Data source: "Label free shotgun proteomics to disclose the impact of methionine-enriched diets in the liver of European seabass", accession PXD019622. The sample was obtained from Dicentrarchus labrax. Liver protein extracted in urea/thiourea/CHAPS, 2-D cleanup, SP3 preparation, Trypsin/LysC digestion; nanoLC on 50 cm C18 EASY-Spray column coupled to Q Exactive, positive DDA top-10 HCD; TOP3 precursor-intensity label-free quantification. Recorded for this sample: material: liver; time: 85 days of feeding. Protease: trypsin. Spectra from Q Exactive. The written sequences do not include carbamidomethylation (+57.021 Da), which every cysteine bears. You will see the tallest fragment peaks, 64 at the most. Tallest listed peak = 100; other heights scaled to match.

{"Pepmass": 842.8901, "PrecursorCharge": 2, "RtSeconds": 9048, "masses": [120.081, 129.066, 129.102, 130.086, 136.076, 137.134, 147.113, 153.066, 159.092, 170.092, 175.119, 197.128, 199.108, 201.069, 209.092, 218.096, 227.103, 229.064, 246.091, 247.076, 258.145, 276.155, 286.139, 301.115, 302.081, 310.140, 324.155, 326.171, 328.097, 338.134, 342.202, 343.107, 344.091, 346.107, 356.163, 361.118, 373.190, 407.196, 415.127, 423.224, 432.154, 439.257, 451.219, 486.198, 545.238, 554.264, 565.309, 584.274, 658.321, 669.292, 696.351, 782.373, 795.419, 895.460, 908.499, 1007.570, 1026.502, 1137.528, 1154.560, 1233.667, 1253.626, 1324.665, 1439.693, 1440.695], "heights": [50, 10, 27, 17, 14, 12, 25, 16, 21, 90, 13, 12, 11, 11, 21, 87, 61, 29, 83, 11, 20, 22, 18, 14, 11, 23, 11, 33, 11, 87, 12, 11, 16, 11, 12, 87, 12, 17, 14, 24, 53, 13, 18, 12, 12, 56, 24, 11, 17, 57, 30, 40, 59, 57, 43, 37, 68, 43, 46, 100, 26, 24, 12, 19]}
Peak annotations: y1 = 147.113, y2 = 276.155, y3 = 407.196, y4 = 554.264, y5 = 669.292, y6 = 782.373, y7 = 895.460, y8 = 1026.502, y9 = 1154.560, y10 = 1253.626, y11 = 1324.665, y12 = 1439.693, b2 = 246.091, b3 = 361.118, b4 = 432.154, y1-H2O = 129.102, y1-NH3 = 130.086, y2-H2O = 258.145, y9-NH3 = 1137.528, b2-NH3 = 229.064, b3-H2O = 343.107, b3-NH3 = 344.091, b4-NH3 = 415.127, a2 = 218.096, internal-MD = 247.076, internal-DAV = 286.139, internal-LLD = 342.202, internal-QML = 373.190, F immonium = 120.081, y12+i = 1440.695
Peptide call: NMDAVQMLLDFMEK - 99%
Mods: none
Calculated mass: 1683.7670 Da
Bond coverage: 12 of 13
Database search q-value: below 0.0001
Observed mass: 1683.766 Da
Order not shown by the fragments: N1-M2